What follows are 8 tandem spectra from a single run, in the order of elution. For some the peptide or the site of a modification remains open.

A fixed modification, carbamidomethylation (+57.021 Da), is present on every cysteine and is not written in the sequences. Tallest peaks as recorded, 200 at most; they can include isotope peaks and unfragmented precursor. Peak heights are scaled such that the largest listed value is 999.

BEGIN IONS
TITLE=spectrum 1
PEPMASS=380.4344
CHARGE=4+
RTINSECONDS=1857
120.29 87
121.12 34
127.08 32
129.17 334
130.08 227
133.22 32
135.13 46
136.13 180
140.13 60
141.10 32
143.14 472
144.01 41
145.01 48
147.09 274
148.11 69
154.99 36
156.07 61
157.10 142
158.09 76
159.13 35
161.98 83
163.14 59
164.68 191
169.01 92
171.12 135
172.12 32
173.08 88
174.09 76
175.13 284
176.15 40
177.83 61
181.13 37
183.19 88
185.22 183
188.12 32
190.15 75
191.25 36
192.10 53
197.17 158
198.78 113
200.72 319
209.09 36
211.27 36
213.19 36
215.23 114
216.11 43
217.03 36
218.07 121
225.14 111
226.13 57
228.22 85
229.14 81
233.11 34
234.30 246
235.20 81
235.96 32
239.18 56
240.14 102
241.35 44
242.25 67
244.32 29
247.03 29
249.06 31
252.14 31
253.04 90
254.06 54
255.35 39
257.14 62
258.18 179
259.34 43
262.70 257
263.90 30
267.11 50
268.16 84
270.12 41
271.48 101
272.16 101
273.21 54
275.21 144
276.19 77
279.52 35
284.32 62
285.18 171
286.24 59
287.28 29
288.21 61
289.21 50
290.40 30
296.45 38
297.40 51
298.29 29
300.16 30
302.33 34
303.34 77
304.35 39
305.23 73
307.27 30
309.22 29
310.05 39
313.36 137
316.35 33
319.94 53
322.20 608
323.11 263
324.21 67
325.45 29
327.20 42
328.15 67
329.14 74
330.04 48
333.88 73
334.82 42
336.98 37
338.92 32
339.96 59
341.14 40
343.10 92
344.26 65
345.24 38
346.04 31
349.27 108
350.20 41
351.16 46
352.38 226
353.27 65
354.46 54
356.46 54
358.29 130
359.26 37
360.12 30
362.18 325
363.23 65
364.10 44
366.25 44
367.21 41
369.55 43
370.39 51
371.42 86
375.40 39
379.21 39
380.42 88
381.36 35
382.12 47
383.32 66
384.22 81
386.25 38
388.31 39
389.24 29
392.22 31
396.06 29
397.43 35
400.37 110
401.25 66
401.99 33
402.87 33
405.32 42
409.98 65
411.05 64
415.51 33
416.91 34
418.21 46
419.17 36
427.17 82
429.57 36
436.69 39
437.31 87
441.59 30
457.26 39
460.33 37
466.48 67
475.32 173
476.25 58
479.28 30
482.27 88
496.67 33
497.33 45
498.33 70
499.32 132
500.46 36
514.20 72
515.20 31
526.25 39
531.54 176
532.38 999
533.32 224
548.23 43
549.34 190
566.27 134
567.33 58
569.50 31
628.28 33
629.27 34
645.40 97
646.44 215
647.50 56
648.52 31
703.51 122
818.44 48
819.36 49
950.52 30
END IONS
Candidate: RKN[+0.9840]GLMDHEDFR
Posterior probability: 90%
Fragment annotation: y2 = 322.20, b2++ = 143.14, a1 = 129.17, b3++ = 200.72, y1 = 175.13, y5++ = 352.38, y7++ = 475.32, b2 = 285.18, y1-H2O = 157.10, y4 = 566.27, y5 = 703.51, imm F = 120.29, y3 = 437.31, y4 13C = 567.33, b4 = 457.26

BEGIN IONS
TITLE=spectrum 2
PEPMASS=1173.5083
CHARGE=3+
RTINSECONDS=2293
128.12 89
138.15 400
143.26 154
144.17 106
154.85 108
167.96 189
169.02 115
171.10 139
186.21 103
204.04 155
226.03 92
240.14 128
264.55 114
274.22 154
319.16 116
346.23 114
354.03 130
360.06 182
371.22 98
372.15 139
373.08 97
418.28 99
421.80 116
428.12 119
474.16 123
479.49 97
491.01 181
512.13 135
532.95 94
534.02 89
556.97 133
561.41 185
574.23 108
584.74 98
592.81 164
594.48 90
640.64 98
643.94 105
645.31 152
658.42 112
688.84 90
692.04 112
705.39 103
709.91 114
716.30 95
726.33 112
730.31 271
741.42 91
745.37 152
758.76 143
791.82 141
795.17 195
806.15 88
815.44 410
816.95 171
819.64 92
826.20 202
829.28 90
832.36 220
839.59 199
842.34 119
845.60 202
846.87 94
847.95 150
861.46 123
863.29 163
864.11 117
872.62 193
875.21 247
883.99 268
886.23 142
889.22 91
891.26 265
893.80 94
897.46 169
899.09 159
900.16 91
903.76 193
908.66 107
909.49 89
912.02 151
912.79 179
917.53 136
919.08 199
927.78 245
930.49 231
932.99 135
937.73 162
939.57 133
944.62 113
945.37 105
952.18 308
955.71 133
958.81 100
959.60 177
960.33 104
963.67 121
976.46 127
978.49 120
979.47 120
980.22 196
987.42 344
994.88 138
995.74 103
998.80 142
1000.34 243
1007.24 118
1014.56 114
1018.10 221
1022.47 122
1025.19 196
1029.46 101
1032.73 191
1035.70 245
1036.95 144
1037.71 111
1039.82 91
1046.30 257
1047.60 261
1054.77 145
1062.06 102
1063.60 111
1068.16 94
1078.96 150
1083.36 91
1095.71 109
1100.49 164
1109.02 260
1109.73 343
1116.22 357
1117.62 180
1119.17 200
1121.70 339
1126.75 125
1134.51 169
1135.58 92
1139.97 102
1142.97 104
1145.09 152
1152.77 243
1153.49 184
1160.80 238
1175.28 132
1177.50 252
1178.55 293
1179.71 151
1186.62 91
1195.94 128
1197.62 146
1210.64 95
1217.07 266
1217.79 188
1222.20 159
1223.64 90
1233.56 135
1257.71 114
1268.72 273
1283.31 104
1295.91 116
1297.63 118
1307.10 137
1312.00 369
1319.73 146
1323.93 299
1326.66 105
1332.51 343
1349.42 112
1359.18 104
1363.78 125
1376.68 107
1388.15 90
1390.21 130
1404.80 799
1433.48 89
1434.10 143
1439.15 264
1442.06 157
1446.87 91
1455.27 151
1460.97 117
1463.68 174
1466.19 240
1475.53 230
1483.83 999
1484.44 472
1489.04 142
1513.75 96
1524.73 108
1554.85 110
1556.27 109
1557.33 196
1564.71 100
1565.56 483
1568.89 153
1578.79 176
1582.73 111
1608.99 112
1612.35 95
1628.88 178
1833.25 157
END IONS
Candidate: GGSTSYGTGSETESPRN[+0.9840]PSSAGSWNSGSSGPGSTGNR
Posterior probability: 45%
Competing matches: GGSTSYGTGSETESPRNPSSAGSWN[+0.9840]SGSSGPGSTGNR - 10%; something unlisted - 45%
The fragments leave the site open.
Fragment annotation for the leading candidate: y31++ = 1483.83, y29++ = 1404.80, y32++ = 1565.56, y9-NH3 = 815.44, y23++ = 1109.73, y27++ = 1332.51, b18++ = 883.99, y13 = 1177.50, y9 = 832.36, y25++ = 1217.79, y17 = 1578.79, y8 = 745.37, y30++ = 1455.27, b5-H2O = 372.15, y11 = 976.46, y14 = 1363.78, y3 = 346.23, y12 = 1063.60

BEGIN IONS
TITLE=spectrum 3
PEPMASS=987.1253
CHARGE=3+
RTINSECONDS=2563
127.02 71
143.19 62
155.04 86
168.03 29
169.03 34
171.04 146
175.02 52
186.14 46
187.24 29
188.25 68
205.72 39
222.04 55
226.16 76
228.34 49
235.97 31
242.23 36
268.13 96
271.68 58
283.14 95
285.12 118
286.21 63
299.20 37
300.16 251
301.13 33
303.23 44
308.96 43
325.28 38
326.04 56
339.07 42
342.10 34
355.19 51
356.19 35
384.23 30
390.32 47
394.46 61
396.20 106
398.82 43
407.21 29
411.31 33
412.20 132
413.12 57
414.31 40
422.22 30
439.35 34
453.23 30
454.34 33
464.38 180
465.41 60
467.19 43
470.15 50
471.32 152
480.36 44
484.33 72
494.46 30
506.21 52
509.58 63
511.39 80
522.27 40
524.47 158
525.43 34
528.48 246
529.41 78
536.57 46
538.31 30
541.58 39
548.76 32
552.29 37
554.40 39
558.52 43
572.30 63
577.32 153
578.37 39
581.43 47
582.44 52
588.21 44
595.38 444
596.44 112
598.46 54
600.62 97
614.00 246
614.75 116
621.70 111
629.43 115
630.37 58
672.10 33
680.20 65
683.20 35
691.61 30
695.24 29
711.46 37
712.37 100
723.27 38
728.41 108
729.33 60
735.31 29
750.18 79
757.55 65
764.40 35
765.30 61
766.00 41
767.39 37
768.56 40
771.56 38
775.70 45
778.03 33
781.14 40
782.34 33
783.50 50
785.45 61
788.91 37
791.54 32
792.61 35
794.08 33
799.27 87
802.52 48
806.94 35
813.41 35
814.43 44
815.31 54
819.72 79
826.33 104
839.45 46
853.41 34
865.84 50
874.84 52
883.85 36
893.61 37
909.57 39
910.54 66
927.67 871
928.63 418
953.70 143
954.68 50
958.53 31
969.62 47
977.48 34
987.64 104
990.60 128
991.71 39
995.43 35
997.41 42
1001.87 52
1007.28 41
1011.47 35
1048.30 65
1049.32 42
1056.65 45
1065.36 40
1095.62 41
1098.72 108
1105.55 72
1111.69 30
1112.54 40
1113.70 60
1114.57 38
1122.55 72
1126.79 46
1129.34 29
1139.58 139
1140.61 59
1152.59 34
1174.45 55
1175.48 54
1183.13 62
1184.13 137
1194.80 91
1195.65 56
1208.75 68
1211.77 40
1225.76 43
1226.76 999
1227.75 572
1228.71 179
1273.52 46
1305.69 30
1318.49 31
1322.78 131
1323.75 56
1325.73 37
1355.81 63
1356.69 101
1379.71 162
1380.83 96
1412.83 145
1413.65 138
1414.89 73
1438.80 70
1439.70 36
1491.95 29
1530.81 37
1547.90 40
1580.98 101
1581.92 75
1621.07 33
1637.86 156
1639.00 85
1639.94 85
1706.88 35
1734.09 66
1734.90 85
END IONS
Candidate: GPP[+15.9949]GAAGAP[+15.9949]GPQGFQGPAGEP[+15.9949]GEP[+15.9949]GQTGPAGAR
Posterior probability: 65%
Competing matches: GP[+15.9949]PGAAGAP[+15.9949]GPQGFQGPAGEP[+15.9949]GEP[+15.9949]GQTGPAGAR - 5%; something unlisted - 30%
The fragments leave the site open.
Fragment annotation for the leading candidate: y13 = 1226.76, y10 = 927.67, y13 13C = 1227.75, b8 = 595.38, y10 13C = 928.63, y13++ = 614.00, y6 = 528.48, y10++ = 464.38, b16 = 1379.71, b7 = 524.47, y18 = 1637.86, y5 = 471.32, y15 = 1412.83, y15 13C = 1413.65, b15 = 1322.78, b12 = 990.60, y7 = 629.43, b8 13C = 596.44, b5 = 396.20, y17 = 1580.98, b16 13C = 1380.83, b14 = 1194.80, y18 13C = 1639.00, y6 13C = 529.41, y17 13C = 1581.92, y13-H2O = 1208.75, y8 = 757.55, y14 = 1355.81, y12 = 1113.70, y7 13C = 630.37, b14 13C = 1195.65, b15 13C = 1323.75, y11 = 1056.65, b18 = 1547.90, b12 13C = 991.71, y10-H2O = 909.57, y12 13C = 1114.57, b4 = 325.28, b7 13C = 525.43

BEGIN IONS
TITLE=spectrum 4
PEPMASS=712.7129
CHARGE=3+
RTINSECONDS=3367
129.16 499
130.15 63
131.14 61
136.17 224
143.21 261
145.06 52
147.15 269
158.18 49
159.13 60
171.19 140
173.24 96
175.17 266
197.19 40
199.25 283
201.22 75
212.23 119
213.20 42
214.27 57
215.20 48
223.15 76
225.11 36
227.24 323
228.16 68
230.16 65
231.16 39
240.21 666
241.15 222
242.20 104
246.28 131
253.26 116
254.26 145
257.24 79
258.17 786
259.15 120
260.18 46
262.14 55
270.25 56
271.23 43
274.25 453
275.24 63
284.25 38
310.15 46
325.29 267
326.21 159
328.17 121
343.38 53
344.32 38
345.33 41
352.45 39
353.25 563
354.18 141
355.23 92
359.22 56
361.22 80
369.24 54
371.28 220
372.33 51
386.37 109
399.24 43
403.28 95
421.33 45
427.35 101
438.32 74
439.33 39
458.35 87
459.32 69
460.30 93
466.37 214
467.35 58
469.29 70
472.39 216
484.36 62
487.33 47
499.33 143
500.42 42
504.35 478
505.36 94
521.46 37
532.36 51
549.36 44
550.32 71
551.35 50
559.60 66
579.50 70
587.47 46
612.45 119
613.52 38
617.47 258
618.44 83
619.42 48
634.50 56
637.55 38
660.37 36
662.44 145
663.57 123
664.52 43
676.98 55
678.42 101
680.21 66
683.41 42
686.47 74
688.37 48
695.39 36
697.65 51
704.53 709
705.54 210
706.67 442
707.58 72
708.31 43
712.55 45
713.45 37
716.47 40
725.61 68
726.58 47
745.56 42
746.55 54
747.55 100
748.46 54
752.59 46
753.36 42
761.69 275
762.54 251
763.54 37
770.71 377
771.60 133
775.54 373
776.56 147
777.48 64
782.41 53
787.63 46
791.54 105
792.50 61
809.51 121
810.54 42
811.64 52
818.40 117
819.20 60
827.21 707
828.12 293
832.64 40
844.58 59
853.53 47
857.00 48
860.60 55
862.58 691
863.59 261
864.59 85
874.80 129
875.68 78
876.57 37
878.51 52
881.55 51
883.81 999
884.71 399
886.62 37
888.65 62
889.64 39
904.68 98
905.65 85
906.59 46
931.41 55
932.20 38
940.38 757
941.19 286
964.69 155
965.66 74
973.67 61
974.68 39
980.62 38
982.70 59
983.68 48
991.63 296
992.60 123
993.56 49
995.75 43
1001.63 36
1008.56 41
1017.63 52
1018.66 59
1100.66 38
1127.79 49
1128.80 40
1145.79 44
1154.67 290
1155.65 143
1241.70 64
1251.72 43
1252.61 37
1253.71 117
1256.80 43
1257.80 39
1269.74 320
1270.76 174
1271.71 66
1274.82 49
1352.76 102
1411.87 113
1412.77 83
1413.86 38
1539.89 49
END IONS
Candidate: EQILLQK[+14.0157]DYESASLTEVR
Posterior probability: 80%
Competing matches: EQILLQKD[+14.0157]YESASLTEVR - 10%
The fragments leave the site open.
Fragment annotation for the leading candidate: y15++ = 883.81, b2 = 258.17, y16++ = 940.38, y6 = 704.53, y14++ = 827.21, y8 = 862.58, b2-H2O = 240.21, y4 = 504.35, y2 = 274.25, y12++ = 706.67, y13++ = 770.71, y7 = 775.54, y11 = 1269.74, y9 = 991.63, y10 = 1154.67, y1 = 175.17, y8 13C = 863.59, y5 = 617.47, imm Y = 136.17, b3 = 371.28, b4-H2O = 466.37, y6 13C = 705.54, y11 13C = 1270.76, b8-H2O = 964.69, y7 13C = 776.56, y10 13C = 1155.65, y9 13C = 992.60, y12 = 1411.87, y3 = 403.28, y4 13C = 505.36, y12 13C = 1412.77, y5 13C = 618.44, y6-H2O = 686.47, b5-H2O = 579.50, b6 = 725.61, a2 = 230.16, b4 = 484.36, b8 = 982.70, y8-H2O = 844.58, b3 13C = 372.33, y13 = 1539.89, b10 = 1274.82, b9 = 1145.79

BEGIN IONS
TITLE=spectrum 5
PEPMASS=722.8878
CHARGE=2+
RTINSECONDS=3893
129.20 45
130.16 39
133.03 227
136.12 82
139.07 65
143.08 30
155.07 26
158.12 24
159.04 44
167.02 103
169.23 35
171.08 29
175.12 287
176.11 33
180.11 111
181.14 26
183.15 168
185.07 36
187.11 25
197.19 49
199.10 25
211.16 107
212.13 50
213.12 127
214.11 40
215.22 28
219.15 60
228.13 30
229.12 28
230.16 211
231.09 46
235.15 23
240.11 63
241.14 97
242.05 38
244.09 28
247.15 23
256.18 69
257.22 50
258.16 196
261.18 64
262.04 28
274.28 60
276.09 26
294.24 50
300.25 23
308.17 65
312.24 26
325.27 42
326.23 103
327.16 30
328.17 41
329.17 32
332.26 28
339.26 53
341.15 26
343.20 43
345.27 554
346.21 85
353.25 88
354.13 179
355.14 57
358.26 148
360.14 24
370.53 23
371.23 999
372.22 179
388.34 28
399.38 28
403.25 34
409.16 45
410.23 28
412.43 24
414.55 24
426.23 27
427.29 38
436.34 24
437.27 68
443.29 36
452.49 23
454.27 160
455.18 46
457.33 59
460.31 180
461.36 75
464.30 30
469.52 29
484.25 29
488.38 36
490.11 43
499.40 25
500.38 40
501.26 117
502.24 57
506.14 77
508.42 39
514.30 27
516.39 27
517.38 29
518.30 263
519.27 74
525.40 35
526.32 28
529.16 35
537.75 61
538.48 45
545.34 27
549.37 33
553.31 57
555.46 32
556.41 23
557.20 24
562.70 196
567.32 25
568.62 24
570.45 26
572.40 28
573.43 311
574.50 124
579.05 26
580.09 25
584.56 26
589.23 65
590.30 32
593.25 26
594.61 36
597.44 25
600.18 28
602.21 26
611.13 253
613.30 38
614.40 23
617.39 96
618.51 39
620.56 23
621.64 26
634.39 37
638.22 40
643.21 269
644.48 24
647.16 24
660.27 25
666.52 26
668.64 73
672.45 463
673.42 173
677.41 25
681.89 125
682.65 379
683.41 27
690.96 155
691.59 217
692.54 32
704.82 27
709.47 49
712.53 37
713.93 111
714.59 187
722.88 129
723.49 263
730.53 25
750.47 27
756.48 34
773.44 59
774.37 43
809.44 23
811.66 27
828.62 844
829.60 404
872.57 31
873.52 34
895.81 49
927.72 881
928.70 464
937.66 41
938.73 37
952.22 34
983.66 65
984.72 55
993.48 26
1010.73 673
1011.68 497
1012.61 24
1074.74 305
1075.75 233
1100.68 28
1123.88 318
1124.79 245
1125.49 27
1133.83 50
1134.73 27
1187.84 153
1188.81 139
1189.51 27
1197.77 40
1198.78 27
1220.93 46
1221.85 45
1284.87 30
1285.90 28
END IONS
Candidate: CPLM[+15.9949]VK[+27.9949]VLDAVR
Posterior probability: 90%
Fragment annotation: b3 = 371.23, y8 = 927.72, y7 = 828.62, y3 = 345.27, y8 13C = 928.70, y6 = 672.45, y7 13C = 829.60, y5 = 573.43, y9 = 1074.74, y1 = 175.12, y11++ = 643.21, b4 = 518.30, y9 13C = 1075.75, a1 = 133.03, a2 = 230.16, b2 = 258.16, y4 = 460.31, b3 13C = 372.22, y6 13C = 673.42, y10 = 1187.84, y10 13C = 1188.81, y5 13C = 574.50, b4-NH3 = 501.26, prec-H2O++ = 713.93, b2-NH3 = 241.14, b5 = 617.39, b3-H2O = 353.25, y4 13C = 461.36, b4 13C = 519.27, b2-H2O = 240.11, y2 = 274.28, b6 = 773.44, b5 13C = 618.51, b7 = 872.57, y11 = 1284.87, y11 13C = 1285.90, b9 = 1100.68

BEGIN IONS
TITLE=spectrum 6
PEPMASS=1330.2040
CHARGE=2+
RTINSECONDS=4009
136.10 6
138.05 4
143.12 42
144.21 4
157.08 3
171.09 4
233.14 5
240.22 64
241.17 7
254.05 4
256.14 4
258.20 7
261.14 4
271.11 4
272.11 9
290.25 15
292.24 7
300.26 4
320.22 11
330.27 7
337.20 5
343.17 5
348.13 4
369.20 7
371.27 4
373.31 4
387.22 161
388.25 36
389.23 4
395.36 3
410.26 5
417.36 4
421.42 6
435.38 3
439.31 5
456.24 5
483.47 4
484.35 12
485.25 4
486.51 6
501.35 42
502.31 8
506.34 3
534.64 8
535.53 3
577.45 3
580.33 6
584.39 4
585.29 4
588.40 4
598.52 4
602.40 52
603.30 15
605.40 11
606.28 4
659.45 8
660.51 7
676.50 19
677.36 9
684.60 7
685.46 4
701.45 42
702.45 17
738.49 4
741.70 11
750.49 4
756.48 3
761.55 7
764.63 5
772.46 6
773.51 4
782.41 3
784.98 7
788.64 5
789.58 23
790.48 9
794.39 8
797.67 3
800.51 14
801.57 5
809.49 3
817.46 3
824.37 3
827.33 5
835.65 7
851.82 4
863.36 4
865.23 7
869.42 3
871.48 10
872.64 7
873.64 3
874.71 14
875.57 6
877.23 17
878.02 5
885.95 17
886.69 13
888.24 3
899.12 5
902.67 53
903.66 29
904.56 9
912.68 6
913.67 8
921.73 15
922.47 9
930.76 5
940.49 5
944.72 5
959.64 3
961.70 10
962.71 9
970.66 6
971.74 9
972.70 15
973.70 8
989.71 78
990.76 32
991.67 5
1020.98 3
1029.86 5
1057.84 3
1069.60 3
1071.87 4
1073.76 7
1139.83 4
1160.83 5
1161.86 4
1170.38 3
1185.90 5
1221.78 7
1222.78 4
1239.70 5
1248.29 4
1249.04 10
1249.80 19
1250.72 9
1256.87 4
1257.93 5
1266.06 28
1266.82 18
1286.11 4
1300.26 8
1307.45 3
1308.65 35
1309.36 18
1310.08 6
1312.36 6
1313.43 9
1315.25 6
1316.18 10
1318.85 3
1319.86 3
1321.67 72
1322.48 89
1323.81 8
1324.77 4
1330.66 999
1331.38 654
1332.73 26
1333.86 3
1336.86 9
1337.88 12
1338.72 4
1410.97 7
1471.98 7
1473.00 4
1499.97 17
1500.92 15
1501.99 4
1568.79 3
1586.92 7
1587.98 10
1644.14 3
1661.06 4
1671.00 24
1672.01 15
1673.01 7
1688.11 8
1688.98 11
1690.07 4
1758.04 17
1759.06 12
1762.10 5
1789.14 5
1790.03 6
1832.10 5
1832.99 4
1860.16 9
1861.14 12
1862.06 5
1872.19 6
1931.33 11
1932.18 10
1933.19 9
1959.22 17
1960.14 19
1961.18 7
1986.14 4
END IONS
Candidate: RYTIAALLSPYSYSTTAVVTNPK[+14.0157]E
Posterior probability: 75%
Competing matches: RYTIAALLSPYSYSTTAVVTNPKE[+14.0157] - 10%
The fragments leave the site open.
Fragment annotation for the leading candidate: y3 = 387.22, b9 = 989.71, prec-H2O++ = 1321.67, b8 = 902.67, y5 = 602.40, y6 = 701.45, y4 = 501.35, y3 13C = 388.25, b9 13C = 990.76, b8 13C = 903.66, y15 = 1671.00, b7 = 789.58, b18 13C = 1960.14, b6 = 676.50, b11 = 1249.80, b13 = 1499.97, b18 = 1959.22, y6 13C = 702.45, y16 = 1758.04, b17-H2O++ = 921.73, y15 13C = 1672.01, y2 = 290.25, y5 13C = 603.30, b13 13C = 1500.92, y7 = 800.51, a8 = 874.71, y16 13C = 1759.06, y4-NH3 = 484.35, b5 = 605.40, b2 = 320.22, a9 = 961.70, b12 = 1336.86, b9-H2O = 971.74, b6 13C = 677.36, b7 13C = 790.48, b11 13C = 1250.72, y4 13C = 502.31, y12 = 1323.81, b6-NH3 = 659.45, a2 = 292.24, b14 = 1586.92, a7 = 761.55, y10 = 1073.76, a11 = 1221.78, b7-NH3 = 772.46, imm Y = 136.10, y11 = 1160.83, y7 13C = 801.57, y11 13C = 1161.86, y5-H2O = 584.39, y12 13C = 1324.77, b7-NH3 13C = 773.51, b5-NH3 = 588.40, y4-NH3 13C = 485.25, b5 13C = 606.28, a5 = 577.45, b12-H2O = 1318.85, b12-H2O 13C = 1319.86

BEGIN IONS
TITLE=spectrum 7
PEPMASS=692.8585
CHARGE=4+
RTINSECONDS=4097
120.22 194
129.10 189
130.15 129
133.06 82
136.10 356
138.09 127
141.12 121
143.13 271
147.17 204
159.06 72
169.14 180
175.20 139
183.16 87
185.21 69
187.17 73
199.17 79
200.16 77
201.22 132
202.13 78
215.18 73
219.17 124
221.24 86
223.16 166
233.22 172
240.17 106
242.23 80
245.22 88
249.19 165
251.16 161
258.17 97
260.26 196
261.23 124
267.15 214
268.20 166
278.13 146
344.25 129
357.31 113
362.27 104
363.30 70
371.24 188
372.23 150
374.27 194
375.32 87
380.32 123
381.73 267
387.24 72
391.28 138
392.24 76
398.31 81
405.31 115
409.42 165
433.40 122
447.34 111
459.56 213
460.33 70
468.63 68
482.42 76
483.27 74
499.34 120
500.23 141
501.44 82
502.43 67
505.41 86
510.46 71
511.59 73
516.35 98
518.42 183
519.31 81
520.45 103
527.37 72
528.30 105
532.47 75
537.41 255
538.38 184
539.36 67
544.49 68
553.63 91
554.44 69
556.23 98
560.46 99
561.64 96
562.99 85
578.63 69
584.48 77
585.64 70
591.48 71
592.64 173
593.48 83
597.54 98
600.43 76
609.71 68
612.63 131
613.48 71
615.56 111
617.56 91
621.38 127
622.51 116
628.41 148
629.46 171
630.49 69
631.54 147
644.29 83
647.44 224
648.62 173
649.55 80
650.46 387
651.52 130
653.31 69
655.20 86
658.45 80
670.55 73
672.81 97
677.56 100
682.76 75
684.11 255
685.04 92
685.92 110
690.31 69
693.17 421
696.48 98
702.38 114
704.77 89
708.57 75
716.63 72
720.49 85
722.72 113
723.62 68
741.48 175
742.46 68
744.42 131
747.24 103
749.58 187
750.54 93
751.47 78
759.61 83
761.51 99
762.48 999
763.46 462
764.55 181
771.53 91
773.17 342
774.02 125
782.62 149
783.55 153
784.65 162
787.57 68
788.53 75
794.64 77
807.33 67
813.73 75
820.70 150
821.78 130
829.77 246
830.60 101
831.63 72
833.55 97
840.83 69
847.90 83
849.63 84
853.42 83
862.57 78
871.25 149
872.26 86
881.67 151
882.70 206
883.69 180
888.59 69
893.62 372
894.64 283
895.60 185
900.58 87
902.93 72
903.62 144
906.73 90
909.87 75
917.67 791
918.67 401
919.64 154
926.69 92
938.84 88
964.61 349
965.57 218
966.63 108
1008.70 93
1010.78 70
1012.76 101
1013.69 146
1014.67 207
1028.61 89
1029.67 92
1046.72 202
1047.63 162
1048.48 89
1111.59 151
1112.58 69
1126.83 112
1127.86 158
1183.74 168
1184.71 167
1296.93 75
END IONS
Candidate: not identified

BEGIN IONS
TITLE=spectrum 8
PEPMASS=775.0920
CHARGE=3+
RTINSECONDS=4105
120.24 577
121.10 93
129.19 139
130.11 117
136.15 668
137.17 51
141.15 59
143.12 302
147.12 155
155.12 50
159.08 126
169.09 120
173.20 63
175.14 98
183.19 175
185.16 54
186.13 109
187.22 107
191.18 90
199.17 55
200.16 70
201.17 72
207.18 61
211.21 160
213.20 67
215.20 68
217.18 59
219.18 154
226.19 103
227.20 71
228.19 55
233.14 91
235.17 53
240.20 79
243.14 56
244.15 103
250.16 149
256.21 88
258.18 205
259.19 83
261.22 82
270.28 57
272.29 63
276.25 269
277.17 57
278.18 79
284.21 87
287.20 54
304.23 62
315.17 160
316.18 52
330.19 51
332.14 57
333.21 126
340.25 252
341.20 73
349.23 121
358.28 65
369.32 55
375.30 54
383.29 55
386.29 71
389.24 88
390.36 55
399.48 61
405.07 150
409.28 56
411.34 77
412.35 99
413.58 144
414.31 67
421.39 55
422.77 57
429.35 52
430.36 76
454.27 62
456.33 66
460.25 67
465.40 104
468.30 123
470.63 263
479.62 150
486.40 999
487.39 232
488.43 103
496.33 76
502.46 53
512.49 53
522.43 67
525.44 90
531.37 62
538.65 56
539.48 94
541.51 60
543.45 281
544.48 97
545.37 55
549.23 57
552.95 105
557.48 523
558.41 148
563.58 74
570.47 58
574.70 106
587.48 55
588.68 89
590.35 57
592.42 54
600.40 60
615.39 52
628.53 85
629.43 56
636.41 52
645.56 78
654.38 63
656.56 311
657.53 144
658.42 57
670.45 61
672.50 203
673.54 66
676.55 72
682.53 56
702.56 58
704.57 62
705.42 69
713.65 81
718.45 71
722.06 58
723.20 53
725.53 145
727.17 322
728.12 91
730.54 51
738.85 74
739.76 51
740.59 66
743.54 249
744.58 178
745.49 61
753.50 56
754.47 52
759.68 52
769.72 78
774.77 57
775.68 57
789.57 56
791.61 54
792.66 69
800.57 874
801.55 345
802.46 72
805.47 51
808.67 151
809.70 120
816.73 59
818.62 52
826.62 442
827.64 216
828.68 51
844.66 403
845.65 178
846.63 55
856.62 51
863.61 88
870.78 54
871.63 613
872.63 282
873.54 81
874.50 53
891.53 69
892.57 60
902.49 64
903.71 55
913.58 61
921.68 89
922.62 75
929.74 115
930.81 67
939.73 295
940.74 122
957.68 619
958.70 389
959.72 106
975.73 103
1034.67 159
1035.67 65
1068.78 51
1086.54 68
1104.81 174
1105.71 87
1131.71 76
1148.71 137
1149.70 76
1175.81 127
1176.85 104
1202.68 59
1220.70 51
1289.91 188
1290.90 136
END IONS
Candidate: SSLK[+14.0157]LLSTLFANYAGADAPIEK
Posterior probability: 80%
Competing matches: something unlisted - 20%
Fragment annotation: y4 = 486.40, y8 = 800.57, imm Y = 136.15, b9 = 957.68, y9 = 871.63, imm F = 120.24, y5 = 557.48, b16++ or b8-H2O = 826.62, b8 = 844.66, b9 13C = 958.70, y8 13C = 801.55, b13++ = 727.17, b6 = 656.56, b9-H2O = 939.73, y9 13C = 872.63, b5 = 543.45, y2 = 276.25, y7 = 743.54, y4 13C = 487.39, y6 = 672.50, b12 = 1289.91, b8 13C = 845.65, b10 = 1104.81, y10 = 1034.67, y1 or a2 = 147.12, b9++ = 479.62, y5 13C = 558.41, b7-H2O or y7-H2O = 725.53, b6 13C = 657.53, y1-H2O = 129.19, y11 = 1148.71, b12 13C = 1290.90, b11 = 1175.81, b9-H2O 13C = 940.74, a9 = 929.74, b10++ = 552.95, b11 13C = 1176.85, b4-H2O = 412.35, b2 = 175.14, b5 13C = 544.48, y5-H2O = 539.48, b5-H2O = 525.44, b11++ = 588.68, y3 = 389.24, b10 13C = 1105.71, a6 = 628.53, y11 13C = 1149.70, b4 = 430.36, y6 13C = 673.54, y10 13C = 1035.67

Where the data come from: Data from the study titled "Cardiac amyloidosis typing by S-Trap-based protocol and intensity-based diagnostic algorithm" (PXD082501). This one is from Homo sapiens. Congo-red-stained endomyocardial biopsy sections; amyloid-rich areas laser-capture microdissected; S-Trap trypsin digestion; label-free nanoLC-MS/MS on Orbitrap Fusion. Experimental condition: material: endomyocardial biopsy, amyloid-rich microdissected area; clinical group: cardiac amyloidosis; extract: S-Trap tryptic digest. Digestion enzyme: trypsin. MS/MS on Orbitrap Fusion, fragmentation by HCD. Fragments were measured at unit resolution, so match them within 0.5 m/z.